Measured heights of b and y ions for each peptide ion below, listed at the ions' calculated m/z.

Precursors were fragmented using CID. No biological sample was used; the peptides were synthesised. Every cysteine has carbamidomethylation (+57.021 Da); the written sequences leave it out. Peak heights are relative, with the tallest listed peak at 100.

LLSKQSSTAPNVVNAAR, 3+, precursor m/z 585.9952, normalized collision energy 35
{227.175, 2} b2
{317.193, 2} y3
{420.738, 100} y8(2+)
{423.240, 2} b8(2+)
{431.236, 11} y4
{442.302, 2} b4
{456.257, 10} y9(2+)
{458.759, 7} b9(2+)
{507.285, 3} b10(2+)
{530.305, 24} y5
{550.296, 2} y11(2+)
{564.306, 5} b11(2+)
{570.361, 1} b5
{613.841, 16} b12(2+)
{629.373, 5} y6
{657.393, 1} b6
{663.375, 3} b13(2+)
{720.396, 2} b14(2+)
{743.416, 4} y7
{744.425, 2} b7
{755.915, 2} b15(2+)
{765.405, 17} y15(2+)
{791.433, 1} b16(2+)
{840.469, 28} y8
{845.473, 5} b8
{916.510, 36} b9

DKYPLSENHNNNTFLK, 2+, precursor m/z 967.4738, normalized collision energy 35
{407.193, 12} b3
{508.313, 3} y4
{599.778, 2} b10(2+)
{617.329, 4} b5
{622.356, 3} y5
{659.313, 5} y11(2+)
{704.361, 4} b6
{715.855, 3} y12(2+)
{736.399, 5} y6
{764.345, 100} b13(2+)
{833.404, 8} b7
{837.879, 19} b14(2+)
{845.913, 62} y14(2+)
{850.442, 12} y7
{894.421, 35} b15(2+)
{909.960, 75} y15(2+)
{947.447, 4} b8
{987.501, 8} y8
{1084.506, 8} b9
{1101.544, 14} y9
{1198.549, 4} b10
{1230.586, 9} y10
{1312.592, 3} b11
{1317.618, 15} y11
{1426.635, 4} b12
{1430.702, 2} y12
{1527.682, 32} b13
{1674.751, 3} b14

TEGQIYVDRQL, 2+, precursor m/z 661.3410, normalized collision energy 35
{231.098, 10} b2
{260.160, 3} y2
{288.119, 3} b3
{416.178, 25} b4
{517.785, 2} y8(2+)
{529.262, 31} b5
{531.289, 48} y4
{546.296, 13} y9(2+)
{595.794, 27} b10(2+)
{610.817, 5} y10(2+)
{630.357, 37} y5
{692.325, 10} b6
{791.393, 13} b7
{793.420, 100} y6
{906.420, 45} b8
{1034.563, 3} y8
{1062.521, 16} b9
{1091.584, 29} y9

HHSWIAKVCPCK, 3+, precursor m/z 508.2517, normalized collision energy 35
{147.113, 2} y1
{202.602, 4} y3(2+)
{274.622, 8} b4(2+)
{275.125, 33} b2
{282.617, 1} y4(2+)
{307.143, 4} y2
{331.164, 4} b5(2+)
{332.151, 6} y5(2+)
{362.157, 2} b3
{366.682, 6} b6(2+)
{396.199, 15} y6(2+)
{404.196, 28} y3
{430.730, 4} b7(2+)
{431.717, 15} y7(2+)
{480.264, 21} b8(2+)
{488.259, 15} y8(2+)
{548.236, 16} b4
{560.279, 13} b9(2+)
{564.227, 28} y4
{581.299, 14} y9(2+)
{608.806, 5} b10(2+)
{624.815, 100} y10(2+)
{661.320, 22} b5
{663.295, 43} y5
{688.821, 13} b11(2+)
{693.344, 87} y11(2+)
{732.358, 24} b6
{791.390, 17} y6
{860.453, 6} b7
{862.427, 18} y7
{959.521, 1} b8
{975.511, 4} y8
{1161.591, 2} y9

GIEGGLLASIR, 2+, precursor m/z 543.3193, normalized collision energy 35
{171.113, 11} b2
{175.119, 6} y1
{288.203, 17} y2
{300.155, 8} b3
{357.177, 7} b4
{375.235, 77} y3
{414.198, 7} b5
{446.272, 100} y4
{458.267, 50} y9(2+)
{527.282, 33} b6
{559.356, 75} y5
{640.366, 52} b7
{672.440, 16} y6
{711.404, 47} b8
{729.462, 23} y7
{786.483, 58} y8
{798.436, 11} b9
{911.520, 4} b10
{915.526, 34} y9

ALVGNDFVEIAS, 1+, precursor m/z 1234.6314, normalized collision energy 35
{570.288, 3} b6
{717.357, 4} b7
{816.425, 9} b8
{894.420, 1} y8
{945.468, 37} b9
{951.442, 9} y9
{1050.510, 5} y10
{1058.552, 81} b10
{1129.589, 100} b11

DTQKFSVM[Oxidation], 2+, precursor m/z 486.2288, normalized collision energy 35
{166.053, 52} y1
{217.082, 35} b2
{265.122, 35} y2
{314.162, 4} y5(2+)
{345.140, 19} b3
{352.154, 19} y3
{354.172, 2} b6(2+)
{378.191, 70} y6(2+)
{403.706, 4} b7(2+)
{428.715, 22} y7(2+)
{473.235, 31} b4
{499.222, 44} y4
{620.304, 26} b5
{627.317, 98} y5
{707.336, 28} b6
{755.376, 83} y6
{806.404, 100} b7

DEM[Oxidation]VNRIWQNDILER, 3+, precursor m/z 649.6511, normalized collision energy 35
{245.077, 9} b2
{304.162, 10} y2
{380.203, 2} y6(2+)
{381.166, 21} b6(2+)
{392.112, 25} b3
{417.246, 45} y3
{437.708, 10} b7(2+)
{444.233, 13} y7(2+)
{491.181, 12} b4
{530.330, 63} y4
{537.272, 46} y8(2+)
{593.814, 10} y9(2+)
{594.777, 49} b9(2+)
{605.224, 12} b5
{645.357, 10} y5
{671.865, 22} y10(2+)
{709.312, 39} b11(2+)
{728.886, 90} y11(2+)
{759.400, 61} y6
{761.325, 28} b6
{765.854, 27} b12(2+)
{778.421, 86} y12(2+)
{822.396, 11} b13(2+)
{851.938, 100} y13(2+)
{874.409, 51} b7
{886.917, 4} b14(2+)
{887.458, 54} y7
{916.460, 2} y14(2+)
{1060.488, 17} b8
{1073.537, 28} y8
{1186.621, 2} y9
{1188.547, 3} b9